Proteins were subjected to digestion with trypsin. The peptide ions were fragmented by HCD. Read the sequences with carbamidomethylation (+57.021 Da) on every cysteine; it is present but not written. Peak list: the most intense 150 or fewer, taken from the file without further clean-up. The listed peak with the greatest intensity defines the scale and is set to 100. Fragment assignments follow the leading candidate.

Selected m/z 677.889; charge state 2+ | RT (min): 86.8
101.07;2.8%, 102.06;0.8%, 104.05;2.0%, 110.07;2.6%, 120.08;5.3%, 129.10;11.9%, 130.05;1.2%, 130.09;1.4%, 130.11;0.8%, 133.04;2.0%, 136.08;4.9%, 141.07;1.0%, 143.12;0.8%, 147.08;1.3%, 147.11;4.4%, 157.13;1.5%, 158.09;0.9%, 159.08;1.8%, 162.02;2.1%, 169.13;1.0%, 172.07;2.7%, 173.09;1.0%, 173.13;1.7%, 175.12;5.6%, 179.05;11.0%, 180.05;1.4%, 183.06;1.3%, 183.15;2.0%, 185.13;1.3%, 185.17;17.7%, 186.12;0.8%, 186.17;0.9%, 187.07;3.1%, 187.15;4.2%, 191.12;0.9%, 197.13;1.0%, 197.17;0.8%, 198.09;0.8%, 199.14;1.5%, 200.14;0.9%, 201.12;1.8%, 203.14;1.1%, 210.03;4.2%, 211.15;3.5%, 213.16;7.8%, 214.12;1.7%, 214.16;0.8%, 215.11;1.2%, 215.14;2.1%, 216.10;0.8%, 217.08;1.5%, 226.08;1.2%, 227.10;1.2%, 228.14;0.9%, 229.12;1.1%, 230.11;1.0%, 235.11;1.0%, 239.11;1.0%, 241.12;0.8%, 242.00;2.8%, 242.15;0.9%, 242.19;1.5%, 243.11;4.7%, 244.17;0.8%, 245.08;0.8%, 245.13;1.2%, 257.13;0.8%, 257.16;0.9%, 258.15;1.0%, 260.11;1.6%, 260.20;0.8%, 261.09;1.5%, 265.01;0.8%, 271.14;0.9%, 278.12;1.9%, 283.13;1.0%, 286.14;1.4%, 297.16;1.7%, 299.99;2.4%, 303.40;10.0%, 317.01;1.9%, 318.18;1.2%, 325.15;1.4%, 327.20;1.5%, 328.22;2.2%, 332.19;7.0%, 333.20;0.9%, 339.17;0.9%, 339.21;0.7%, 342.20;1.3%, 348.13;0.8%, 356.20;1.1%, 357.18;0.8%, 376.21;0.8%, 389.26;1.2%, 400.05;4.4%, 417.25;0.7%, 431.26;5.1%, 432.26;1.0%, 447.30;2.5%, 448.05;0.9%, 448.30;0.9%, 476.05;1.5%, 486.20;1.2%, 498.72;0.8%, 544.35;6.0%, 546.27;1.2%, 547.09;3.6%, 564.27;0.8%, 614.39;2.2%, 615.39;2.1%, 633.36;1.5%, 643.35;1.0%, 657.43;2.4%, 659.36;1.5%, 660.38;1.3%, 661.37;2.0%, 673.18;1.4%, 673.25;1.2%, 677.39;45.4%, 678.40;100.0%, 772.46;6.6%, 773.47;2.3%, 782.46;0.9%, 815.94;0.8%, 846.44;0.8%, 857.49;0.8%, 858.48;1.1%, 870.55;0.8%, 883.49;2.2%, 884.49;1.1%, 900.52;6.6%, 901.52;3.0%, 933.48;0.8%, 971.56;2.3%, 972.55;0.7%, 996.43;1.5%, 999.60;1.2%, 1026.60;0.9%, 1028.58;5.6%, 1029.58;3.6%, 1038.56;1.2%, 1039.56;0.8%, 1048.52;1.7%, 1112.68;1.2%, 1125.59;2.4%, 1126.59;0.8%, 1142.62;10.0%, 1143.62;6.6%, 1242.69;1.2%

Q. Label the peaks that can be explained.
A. y1 (147.11), y4 (332.19), y5 (431.26), y6 (544.35), y7 (657.43), y8 (772.46), y9 (900.52), y10 (971.56), y11 (1028.58), y12 (1142.62), b2 (213.16), b3 (327.20), y1-H2O (129.10), y1-NH3 (130.09), y2-H2O (200.14), y2-NH3 (201.12), y3-H2O (257.16), y3-NH3 (258.15), y9-NH3 (883.49), y12-NH3 (1125.59), a2 (185.17), VGG internal (214.12), NGA internal (243.11), GAQ internal (257.13), VNG internal (271.14), DIL internal (342.20), QDI internal (357.18), Q immonium (101.07), y1-H2O M+1 (130.11), a2 M+1 (186.17), b2 M+1 (214.16), y4 M+1 (333.20), y5 M+1 (432.26), y8 M+1 (773.47), y9-NH3 M+1 (884.49), y9 M+1 (901.52), y10 M+1 (972.55), y11 M+1 (1029.58), y12-NH3 M+1 (1126.59), y12 M+1 (1143.62)

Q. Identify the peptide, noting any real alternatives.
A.
1) IVNGAQDILVGGAK: very high, 99%